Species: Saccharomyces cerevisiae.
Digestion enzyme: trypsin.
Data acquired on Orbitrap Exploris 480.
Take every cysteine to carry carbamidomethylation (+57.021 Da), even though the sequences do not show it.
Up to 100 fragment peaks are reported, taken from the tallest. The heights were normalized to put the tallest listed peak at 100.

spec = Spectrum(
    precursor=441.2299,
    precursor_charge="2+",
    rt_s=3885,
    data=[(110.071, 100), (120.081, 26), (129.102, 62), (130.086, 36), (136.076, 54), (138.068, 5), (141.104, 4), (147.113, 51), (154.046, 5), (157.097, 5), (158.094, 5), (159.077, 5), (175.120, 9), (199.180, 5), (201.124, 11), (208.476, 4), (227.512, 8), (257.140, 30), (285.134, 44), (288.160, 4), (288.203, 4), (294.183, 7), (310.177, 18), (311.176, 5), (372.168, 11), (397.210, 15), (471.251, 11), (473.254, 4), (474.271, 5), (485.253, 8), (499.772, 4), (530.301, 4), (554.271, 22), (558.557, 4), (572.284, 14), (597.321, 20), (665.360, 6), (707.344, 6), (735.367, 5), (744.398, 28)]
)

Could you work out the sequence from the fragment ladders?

With a charge of 2+, the precursor at m/z 441.2299 amounts to 880.445 Da as a neutral molecule.

The y ions, taken from the C-terminus, build up from water plus a proton (19.018):
y1 147.113: +128.095 = K
y2 310.177: +163.064 = Y
y3 397.210: +87.033 = S
y5 597.321: +200.111 = tentatively L/I + S, or T + V, order unknown
y6 744.398: +147.077 = F
Spacing between the final y ion and MH+: 137.05 = H

b ladder, read from the N-terminal end, beginning with a proton (1.007):
b2 285.134: +284.127 = tentatively F + H, order unknown
b3 372.168: +87.034 = S
b4 485.253: +113.085 = L/I
b5 572.284: +87.031 = S
Whole peptide (MH+, less water) minus the last b ion: 291.16 = tentatively K + Y, order unknown

It matches HFSLSYK, which is 880.444 Da by calculation. Note that the steps do not separate L from I.

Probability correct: 99%
Peak identities: H immonium (110.071); F immonium (120.081); y1-H2O (129.102); y1-NH3 (130.086); Y immonium (136.076); y1 (147.113); int. SL (201.124); a2 (257.140); b2 (285.134); y2 (310.177); b3 (372.168); y3 (397.210); b4 (485.253); b5-H2O (554.271); b5 (572.284); y5 (597.321); y6 (744.398)